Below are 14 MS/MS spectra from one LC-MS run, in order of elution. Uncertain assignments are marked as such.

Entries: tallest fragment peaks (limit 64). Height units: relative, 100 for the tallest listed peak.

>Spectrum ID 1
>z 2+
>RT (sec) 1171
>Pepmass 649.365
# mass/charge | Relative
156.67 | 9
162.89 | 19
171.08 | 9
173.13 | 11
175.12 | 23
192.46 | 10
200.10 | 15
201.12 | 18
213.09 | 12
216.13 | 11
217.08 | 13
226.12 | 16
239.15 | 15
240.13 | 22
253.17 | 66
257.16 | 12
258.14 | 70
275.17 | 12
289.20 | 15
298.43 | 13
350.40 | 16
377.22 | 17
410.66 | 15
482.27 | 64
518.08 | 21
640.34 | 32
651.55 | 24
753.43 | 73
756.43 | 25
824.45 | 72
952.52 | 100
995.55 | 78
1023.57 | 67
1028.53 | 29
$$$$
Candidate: LRPDSALAQAQK
Certainty: almost certain, 99%
Backbone bonds with an ion: 6 of 11
What each peak is:
ion	m/z
int AQ	200.10
int PD	213.09
b2-NH3	253.17
y2-NH3	258.14
y2	275.17
b7^2	377.22
b4	482.27
b6	640.34
b7	753.43
b9	952.52
b10	1023.57
y10	1028.53

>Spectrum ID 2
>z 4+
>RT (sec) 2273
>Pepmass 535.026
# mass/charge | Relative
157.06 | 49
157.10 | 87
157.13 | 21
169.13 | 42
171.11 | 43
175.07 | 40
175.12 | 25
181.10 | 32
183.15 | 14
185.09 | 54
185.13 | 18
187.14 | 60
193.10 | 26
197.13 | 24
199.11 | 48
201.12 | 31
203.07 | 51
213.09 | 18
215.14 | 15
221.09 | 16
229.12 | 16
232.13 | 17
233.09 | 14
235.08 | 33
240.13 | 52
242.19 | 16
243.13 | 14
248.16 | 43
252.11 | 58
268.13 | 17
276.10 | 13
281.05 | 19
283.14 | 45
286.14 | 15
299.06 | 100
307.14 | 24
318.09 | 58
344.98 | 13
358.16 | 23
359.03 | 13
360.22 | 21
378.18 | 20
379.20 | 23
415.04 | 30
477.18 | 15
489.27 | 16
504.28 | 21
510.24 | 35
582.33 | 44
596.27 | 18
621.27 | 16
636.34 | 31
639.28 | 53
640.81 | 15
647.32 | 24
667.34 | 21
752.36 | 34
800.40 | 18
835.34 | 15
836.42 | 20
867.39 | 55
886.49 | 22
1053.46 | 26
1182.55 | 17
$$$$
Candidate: SPTIKPTPDGSKEYFEKVN
Certainty: highly likely, 90%
Backbone bonds with an ion: 6 of 18
What each peak is:
ion	m/z
a2	157.10
b2	185.09
y2	232.13
b3-H2O	268.13
b3	286.14
y3	360.22
y4	489.27
y5	636.34

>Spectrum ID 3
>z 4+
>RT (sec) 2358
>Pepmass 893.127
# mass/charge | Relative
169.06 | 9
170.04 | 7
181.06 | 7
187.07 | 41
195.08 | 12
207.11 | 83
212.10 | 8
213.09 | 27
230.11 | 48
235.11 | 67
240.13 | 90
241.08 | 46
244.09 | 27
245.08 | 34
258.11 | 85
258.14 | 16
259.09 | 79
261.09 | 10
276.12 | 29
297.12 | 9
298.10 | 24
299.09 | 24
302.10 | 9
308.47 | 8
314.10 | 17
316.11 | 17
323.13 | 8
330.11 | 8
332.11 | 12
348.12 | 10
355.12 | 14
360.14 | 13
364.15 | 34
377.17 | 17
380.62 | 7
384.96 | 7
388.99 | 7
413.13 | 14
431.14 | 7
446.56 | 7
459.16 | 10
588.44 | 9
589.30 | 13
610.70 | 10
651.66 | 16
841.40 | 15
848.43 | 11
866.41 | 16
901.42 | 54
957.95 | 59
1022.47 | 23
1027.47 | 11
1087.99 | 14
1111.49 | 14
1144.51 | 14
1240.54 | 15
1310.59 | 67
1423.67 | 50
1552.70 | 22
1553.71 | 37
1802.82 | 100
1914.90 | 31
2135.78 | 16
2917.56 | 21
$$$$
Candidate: AYEKPPERKEEEDEALEEGGEGEDESMETQE
Certainty: highly likely, 90%
Backbone bonds with an ion: 8 of 30
What each peak is:
ion	m/z
a2	207.11
b2	235.11
int EGG	244.09
y2-H2O	258.11
y2-NH3	259.09
y2	276.12
int DEA-H2O	298.10
int GED	302.10
int DES-H2O	314.10
int DEA	316.11
int DES	332.11
int ESM	348.12
y3-NH3	360.14
b3	364.15
y3	377.17
int EGED	431.14
b5	589.30
b15^2	901.42
b16^2	957.95
b17^2	1022.47
b16	1914.90

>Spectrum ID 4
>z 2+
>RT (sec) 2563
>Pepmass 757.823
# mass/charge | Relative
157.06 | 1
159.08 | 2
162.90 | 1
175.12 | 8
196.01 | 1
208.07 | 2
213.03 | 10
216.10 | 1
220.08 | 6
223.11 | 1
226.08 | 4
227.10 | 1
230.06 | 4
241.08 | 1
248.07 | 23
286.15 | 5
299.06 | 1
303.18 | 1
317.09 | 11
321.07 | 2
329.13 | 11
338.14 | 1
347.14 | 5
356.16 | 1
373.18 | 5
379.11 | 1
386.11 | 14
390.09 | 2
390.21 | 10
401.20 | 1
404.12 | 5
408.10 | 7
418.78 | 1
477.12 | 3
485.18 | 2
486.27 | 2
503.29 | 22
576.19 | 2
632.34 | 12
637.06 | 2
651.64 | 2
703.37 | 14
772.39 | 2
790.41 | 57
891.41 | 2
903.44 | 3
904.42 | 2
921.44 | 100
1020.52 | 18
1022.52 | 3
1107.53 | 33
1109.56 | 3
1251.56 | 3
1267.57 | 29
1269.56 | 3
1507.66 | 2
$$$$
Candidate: SC(+57.02)C(+57.02)SVMSAELSQR
Certainty: almost certain, 99%
Backbone bonds with an ion: 11 of 12
What each peak is:
ion	m/z
int SA	159.08
y1	175.12
int SQ	216.10
a2	220.08
b2-H2O	230.06
b2	248.07
y2-NH3	286.15
y2	303.18
int C(+57.02)C(+57.02)	321.07
int C(+57.02)SV-H2O	329.13
int C(+57.02)SV	347.14
y3-NH3	373.18
b3-H2O	390.09
y3	390.21
int SAEL	401.20
b3	408.10
b4-H2O	477.12
y4-NH3	486.27
y4	503.29
b5-H2O	576.19
y5	632.34
y6	703.37
y7-H2O	772.39
y7	790.41
y8-H2O	903.44
y8-NH3	904.42
y8	921.44
y9	1020.52
y10	1107.53
y11	1267.57

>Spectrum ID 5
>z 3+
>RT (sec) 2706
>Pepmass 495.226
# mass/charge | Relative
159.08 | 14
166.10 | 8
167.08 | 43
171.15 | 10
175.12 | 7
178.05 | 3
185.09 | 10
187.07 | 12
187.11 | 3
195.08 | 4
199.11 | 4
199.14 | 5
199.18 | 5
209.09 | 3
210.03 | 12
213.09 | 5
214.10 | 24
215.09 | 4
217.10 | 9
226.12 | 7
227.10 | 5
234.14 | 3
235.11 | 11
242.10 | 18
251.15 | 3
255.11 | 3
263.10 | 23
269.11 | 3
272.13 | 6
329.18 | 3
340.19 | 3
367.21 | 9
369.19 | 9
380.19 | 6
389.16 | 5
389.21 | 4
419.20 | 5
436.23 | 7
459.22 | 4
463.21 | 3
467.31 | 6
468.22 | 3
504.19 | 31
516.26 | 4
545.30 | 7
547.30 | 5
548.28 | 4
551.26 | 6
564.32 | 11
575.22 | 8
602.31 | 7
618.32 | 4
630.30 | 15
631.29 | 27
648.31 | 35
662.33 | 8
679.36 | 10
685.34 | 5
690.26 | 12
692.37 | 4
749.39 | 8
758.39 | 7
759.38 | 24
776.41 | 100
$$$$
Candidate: QMFDADPDRFNK
Certainty: highly likely, 90%
Backbone bonds with an ion: 3 of 11
What each peak is:
ion	m/z
b2-H2O	242.10
y5^2	340.19
int PDR	369.19
y6-NH3^2	380.19
b3-H2O	389.16
int DRF	419.20
b4-H2O	504.19
int PDRF	516.26
y4-NH3	547.30
y4	564.32
b5-H2O	575.22
int PDRFN	630.30
y5-NH3	662.33
y5	679.36
b6-H2O	690.26
y6-H2O	758.39
y6-NH3	759.38
y6	776.41

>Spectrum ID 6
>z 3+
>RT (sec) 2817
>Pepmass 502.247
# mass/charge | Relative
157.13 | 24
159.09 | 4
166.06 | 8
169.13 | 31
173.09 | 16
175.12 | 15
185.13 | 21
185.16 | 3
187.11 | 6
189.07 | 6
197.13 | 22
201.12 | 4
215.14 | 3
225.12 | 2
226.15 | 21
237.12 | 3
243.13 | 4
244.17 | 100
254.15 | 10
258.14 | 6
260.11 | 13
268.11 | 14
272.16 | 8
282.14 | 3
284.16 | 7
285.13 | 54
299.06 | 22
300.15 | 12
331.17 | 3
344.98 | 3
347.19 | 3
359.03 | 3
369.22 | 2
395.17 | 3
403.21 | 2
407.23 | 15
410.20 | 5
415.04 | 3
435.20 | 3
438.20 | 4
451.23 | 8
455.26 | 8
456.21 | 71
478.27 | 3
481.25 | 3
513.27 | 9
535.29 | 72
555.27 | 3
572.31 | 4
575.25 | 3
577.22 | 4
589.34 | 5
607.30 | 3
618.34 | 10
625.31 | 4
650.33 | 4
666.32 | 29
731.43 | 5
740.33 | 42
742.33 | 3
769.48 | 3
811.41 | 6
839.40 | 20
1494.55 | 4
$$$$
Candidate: FHPVSGDVMGAYPK
Certainty: almost certain, 99%
Backbone bonds with an ion: 9 of 13
What each peak is:
ion	m/z
int PV-CO	169.13
int VS	187.11
int MG	189.07
int PV	197.13
y2-H2O	226.15
y2	244.17
int PVS	284.16
b2	285.13
y3	407.23
int PVSGD	456.21
y4	478.27
b4	481.25
y5	535.29
int PVSGDV	555.27
b6-H2O	607.30
b6	625.31
y6	666.32
b7	740.33
a8	811.41
b8	839.40

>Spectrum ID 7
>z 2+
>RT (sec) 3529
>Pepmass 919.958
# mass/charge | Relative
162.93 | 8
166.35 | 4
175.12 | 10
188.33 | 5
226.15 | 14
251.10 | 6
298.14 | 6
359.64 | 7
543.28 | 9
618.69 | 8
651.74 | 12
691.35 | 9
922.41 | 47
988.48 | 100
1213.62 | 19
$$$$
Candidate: LSDYFPKPYANPEAAR
Certainty: highly likely, 90%
Backbone bonds with an ion: 4 of 15
What each peak is:
ion	m/z
y1	175.12
int PK	226.15
b3-H2O	298.14
y5	543.28
y9	988.48
y11	1213.62

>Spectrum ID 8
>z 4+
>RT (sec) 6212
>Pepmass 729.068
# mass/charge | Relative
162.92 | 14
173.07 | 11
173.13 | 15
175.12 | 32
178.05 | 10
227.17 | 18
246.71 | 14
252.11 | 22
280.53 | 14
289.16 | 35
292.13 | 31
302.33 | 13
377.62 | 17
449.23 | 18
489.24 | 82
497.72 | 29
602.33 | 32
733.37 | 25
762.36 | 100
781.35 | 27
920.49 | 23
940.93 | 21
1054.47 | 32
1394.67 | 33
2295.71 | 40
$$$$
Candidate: NHELHFTDLTFDDSGMYQC(+57.02)IAENR
Certainty: highly likely, 90%
Backbone bonds with an ion: 6 of 23
What each peak is:
ion	m/z
y1	175.12
b2	252.11
y2	289.16
int YQ	292.13
y4	489.24
b8^2	497.72
y6	762.36

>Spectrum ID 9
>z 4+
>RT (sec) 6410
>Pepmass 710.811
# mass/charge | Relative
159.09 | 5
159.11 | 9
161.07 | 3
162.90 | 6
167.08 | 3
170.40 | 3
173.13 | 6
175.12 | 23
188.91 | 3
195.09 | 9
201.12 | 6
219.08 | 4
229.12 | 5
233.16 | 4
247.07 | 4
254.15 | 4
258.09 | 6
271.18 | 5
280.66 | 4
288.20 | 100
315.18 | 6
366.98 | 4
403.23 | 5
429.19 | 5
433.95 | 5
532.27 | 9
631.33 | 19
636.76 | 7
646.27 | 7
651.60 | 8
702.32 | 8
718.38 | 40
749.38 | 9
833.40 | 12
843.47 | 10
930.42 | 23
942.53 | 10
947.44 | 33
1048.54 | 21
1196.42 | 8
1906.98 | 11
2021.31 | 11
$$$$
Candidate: HGAYGKNDC(+57.02)EASLIDMMNDSVEDLR
Certainty: highly likely, 90%
Backbone bonds with an ion: 10 of 24
What each peak is:
ion	m/z
int SL-CO	173.13
y1	175.12
b2	195.09
int SL	201.12
int DM-CO	219.08
int ID	229.12
int DM	247.07
y2-NH3	271.18
y2	288.20
y3	403.23
b4	429.19
y4	532.27
y5	631.33
b12-H2O^2	636.76
y6	718.38
y7	833.40
y8-NH3	930.42
y8	947.44

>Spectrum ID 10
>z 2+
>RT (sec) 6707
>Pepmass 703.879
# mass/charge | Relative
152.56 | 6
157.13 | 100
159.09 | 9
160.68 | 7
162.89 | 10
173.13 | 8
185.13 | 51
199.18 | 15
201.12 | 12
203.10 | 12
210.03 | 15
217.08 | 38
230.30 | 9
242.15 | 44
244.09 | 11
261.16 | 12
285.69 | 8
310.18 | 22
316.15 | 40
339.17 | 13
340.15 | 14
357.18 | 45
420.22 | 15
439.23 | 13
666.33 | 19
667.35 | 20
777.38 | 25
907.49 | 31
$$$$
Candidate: AITDVLQDLQYK
Certainty: highly likely, 90%
Backbone bonds with an ion: 4 of 11
What each peak is:
ion	m/z
a2	157.13
b2	185.13
y2	310.18
int TDV	316.15
int LQD	357.18
y3-H2O	420.22
y5	666.33
y6-NH3	777.38
y7	907.49

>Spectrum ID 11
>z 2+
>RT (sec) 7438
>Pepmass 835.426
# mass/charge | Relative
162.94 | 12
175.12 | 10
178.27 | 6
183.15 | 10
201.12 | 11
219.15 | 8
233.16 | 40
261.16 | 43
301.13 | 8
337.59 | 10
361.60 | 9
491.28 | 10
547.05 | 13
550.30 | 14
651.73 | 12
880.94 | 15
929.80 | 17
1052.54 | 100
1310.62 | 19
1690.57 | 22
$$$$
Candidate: IFVEEPIYEEFVR
Certainty: highly likely, 90%
Backbone bonds with an ion: 5 of 12
What each peak is:
ion	m/z
y1	175.12
a2	233.16
b2	261.16
y4	550.30
y8	1052.54
y10	1310.62

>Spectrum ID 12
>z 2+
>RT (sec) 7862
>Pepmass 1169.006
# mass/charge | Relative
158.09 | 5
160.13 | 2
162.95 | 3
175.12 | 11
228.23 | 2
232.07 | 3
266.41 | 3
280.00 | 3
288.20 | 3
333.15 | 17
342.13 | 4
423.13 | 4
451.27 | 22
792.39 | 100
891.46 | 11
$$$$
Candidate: NAFAC(+57.02)FDEEGTGFVPEDYLR
Certainty: highly likely, 90%
Backbone bonds with an ion: 6 of 19
What each peak is:
ion	m/z
a2	158.09
y1	175.12
int AC(+57.02)	232.07
y2	288.20
b3	333.15
int PED	342.13
int C(+57.02)FD	423.13
y3	451.27
y6	792.39
y7	891.46

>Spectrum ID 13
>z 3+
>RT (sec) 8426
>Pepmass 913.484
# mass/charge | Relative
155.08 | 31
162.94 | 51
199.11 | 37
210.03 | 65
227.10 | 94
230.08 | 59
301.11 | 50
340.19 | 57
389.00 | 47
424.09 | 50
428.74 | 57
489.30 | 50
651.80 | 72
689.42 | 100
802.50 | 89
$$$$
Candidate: NDANPATHAFVTSPEIVTALSIAGTLK
Certainty: about even, 60%
What each peak is:
ion	m/z
b2	230.08
b3	301.11
y5	489.30
y7	689.42
y8	802.50

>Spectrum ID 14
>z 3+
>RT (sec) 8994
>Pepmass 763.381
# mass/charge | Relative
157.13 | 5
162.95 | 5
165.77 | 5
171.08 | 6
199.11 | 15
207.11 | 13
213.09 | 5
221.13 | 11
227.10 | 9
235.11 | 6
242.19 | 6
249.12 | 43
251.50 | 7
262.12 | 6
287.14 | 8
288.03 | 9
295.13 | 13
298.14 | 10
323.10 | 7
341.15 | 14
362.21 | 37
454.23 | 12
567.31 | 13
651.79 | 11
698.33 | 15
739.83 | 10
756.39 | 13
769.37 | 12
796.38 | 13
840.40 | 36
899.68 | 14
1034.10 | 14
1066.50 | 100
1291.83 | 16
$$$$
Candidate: DNPDQLIIALEPEAASIYC(+57.02)R
Certainty: highly likely, 90%
Backbone bonds with an ion: 5 of 19
What each peak is:
ion	m/z
int PEA	298.14
int PDQ	341.15
int PDQL	454.23
int PDQLI	567.31
y5	698.33
y6	769.37
b7	796.38
y7	840.40
y9	1066.50

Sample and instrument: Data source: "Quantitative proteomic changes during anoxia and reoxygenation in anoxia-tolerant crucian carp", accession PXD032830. Experimental condition: organism: Carassius carassius. Peptides were produced with trypsin as the protease. The measurements were made on Q Exactive.